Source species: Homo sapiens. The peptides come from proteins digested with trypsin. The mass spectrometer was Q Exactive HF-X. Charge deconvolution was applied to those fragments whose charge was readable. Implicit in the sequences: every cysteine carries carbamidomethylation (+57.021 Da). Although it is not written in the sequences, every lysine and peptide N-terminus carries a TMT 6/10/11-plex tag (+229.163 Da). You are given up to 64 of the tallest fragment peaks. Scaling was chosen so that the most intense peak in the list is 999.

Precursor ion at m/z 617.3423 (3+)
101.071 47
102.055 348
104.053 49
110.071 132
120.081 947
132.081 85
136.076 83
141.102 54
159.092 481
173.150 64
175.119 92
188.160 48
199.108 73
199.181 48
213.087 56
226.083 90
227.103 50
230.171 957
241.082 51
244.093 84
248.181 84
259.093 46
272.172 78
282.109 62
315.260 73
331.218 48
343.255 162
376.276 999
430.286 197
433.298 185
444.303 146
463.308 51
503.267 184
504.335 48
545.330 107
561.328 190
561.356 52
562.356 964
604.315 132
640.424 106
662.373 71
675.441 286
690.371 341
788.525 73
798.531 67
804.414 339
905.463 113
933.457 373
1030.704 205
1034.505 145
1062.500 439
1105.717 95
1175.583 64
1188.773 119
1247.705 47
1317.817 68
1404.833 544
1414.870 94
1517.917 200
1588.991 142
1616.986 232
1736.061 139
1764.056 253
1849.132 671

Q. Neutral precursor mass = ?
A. 1849.005 Da. Working: subtract the proton mass 1.00728 from the m/z, then multiply by 3.

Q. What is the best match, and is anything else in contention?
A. LSMENEELLWK (very high)

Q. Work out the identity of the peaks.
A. 376.28: y1, 562.36: y2, 675.44: y3, 788.53: y4, 343.26: b1, 430.29: b2, 561.33: b3, 690.37: b4, 804.41: b5, 933.46: b6, 1062.50: b7, 1175.58: b8, 545.33: y2-NH3, 315.26: a1, 662.37: a4, 905.46: a6, 1034.51: a7, 102.06: immonium E, 104.05: immonium M, 159.09: immonium W, 230.17: whole tag

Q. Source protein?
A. Microtubule-associated tumor suppressor 1 (MTUS1, Q9ULD2), residues 1223 to 1233.

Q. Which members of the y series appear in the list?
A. y1, y2, y3 and y4.

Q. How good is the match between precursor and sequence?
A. Error in ppm: -0.6 (calculated m/z 617.3426).